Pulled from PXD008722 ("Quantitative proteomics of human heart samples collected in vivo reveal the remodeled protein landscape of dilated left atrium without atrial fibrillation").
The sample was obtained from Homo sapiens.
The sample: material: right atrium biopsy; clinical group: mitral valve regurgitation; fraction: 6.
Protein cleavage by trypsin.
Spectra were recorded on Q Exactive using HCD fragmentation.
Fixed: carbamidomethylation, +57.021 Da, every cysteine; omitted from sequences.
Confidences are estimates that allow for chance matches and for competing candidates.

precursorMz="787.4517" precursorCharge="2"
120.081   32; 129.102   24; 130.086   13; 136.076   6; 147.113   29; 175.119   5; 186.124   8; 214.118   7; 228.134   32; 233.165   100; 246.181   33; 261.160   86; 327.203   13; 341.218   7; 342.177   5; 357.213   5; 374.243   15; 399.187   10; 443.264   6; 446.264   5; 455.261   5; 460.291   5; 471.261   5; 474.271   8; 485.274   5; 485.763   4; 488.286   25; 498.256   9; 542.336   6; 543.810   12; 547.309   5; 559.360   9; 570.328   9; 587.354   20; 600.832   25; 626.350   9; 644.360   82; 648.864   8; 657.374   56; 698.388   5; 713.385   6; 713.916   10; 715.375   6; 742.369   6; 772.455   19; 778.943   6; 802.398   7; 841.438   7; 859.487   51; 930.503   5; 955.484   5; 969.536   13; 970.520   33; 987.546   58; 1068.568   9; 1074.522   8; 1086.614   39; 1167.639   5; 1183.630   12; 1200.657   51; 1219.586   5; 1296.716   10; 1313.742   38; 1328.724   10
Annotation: y1 +K (147.11); y2 +V (246.18); y4 +AE (446.26); y5 +T (547.31); y6 +P (644.36); y7 +K (772.46); y8 +S (859.49); y9 +Q (987.55); y10 +V (1086.61); y10^2+ (543.81); y11 +N (1200.66); y11^2+ (600.83); y12 +L (1313.74); y12^2+ (657.37); y13^2+ +I (713.92); b2 +FI (261.16); b3 +L (374.24); b4 +N (488.29); b5 +V (587.35); b12 (1328.72); y1-H2O (129.10); y1-NH3 (130.09); y3-H2O (357.21); y6-H2O (626.35); y9-H2O (969.54); y9-NH3 (970.52); y9-H2O^2+ (485.27); y9-NH3^2+ (485.76); y11-NH3 (1183.63); y12-NH3 (1296.72); y12-NH3^2+ (648.86); b4-NH3 (471.26); b5-NH3 (570.33); b6-NH3 (698.39); a2 (233.17); a4 (460.29); a5 (559.36); p-NH3^2+ (778.94); NV-CO internal (186.12); NV internal (214.12); LN internal (228.13); LNV internal (327.20); ILN internal (341.22); NVQ internal (342.18); PTAE internal (399.19); VQSK internal (443.26); LNVQ internal (455.26); PTAEV internal (498.26); F immonium (120.08)
Candidate: FILNVQSKPTAEVK
Match probability: 0.99
Not ruled out: nothing close
PTMs: none
Formula: C72H120N18O21
Calculated monoisotopic mass: 1572.8875 Da
Precursor mass error: +0.8 ppm
Share of listed intensity explained: 92%
Bonds covered: 12 of 13
Protein match: Titin (TTN, Q8WZ42)
Residues whose order the peaks leave open: A11-E12